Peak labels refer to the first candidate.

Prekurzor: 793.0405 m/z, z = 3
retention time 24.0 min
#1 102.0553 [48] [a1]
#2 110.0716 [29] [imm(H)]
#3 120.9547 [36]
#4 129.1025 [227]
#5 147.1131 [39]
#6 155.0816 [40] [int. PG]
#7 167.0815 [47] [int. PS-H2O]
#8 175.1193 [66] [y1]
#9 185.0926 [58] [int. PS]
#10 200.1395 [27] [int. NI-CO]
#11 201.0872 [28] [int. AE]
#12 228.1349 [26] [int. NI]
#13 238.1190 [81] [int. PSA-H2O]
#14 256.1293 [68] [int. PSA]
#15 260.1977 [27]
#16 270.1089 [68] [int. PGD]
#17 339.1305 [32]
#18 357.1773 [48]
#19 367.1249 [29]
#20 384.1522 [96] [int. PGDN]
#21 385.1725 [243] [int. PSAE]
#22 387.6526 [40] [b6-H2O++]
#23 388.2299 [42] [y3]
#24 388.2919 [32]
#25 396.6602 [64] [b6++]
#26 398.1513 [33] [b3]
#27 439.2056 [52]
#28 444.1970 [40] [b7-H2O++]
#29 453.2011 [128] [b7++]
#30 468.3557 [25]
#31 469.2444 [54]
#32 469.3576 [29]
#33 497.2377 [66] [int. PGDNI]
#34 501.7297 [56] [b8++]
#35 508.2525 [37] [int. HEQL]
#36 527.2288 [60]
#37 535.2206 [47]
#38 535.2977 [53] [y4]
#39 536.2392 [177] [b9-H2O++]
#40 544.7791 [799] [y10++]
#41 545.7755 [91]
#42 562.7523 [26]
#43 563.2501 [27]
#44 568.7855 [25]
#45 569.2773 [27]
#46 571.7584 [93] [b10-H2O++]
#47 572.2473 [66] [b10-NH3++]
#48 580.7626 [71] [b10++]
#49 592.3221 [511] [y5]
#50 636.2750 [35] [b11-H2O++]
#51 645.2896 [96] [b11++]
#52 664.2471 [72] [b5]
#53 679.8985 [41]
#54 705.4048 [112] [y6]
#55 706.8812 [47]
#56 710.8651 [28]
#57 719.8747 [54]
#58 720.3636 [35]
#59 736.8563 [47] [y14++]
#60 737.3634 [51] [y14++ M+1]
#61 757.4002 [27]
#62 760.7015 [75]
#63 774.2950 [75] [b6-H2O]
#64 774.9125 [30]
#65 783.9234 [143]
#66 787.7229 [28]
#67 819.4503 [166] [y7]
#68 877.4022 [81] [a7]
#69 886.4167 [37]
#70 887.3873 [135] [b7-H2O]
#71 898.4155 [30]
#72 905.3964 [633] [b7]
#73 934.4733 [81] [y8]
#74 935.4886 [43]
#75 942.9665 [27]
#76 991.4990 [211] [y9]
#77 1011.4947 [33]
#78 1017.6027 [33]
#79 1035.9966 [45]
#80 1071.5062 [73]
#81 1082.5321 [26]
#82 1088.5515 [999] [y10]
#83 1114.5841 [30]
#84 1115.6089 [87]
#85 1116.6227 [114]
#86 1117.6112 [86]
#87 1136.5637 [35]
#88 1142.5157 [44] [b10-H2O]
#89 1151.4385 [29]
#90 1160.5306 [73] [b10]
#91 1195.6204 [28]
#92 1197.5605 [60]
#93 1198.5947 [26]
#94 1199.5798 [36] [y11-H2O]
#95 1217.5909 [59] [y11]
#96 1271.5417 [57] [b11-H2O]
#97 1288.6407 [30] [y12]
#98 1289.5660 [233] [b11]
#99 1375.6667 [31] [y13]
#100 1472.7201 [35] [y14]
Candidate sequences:
#1 EMHHEQLPSAEPGDNIGFNVR - 0.99
Chemical formula: C101H153N31O34S | Calculated mass: 2376.0917 Da | Mass error: +3.4 ppm | Explained intensity: 74% | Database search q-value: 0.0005 | Species: Methanococcus maripaludis | Measured neutral mass: 2376.100 Da

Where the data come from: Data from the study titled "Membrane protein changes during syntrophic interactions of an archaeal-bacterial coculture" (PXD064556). Organisms in this study: Nitratidesulfovibrio vulgaris str. Hildenborough and Methanococcus maripaludis S2. Conditions of this sample: treatment: monoculture; material: whole cells; medium: CCMA medium, anaerobic, 37 °C; time: stationary phase. Proteolysis: trypsin. Instrument used: Orbitrap Exploris 480. Fragmentation used: HCD.